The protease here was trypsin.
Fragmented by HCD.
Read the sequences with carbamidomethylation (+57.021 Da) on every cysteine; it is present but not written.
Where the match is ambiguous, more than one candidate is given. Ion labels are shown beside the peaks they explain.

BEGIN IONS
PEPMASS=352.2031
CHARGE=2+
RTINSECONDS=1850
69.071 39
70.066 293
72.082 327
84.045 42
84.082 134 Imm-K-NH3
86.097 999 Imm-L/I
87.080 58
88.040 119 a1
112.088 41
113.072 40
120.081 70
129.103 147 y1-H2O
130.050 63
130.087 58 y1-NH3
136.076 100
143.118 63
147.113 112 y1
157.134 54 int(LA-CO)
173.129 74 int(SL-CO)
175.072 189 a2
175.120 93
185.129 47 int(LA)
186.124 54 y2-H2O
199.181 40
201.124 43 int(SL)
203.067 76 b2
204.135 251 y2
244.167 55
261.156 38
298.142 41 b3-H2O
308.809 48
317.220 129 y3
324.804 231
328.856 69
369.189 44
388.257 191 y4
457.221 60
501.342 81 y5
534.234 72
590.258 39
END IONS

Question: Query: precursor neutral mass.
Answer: 702.392 Da, where the mass equals 2 times (m/z − 1.00728).

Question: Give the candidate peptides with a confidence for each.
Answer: DSLALGK (98%)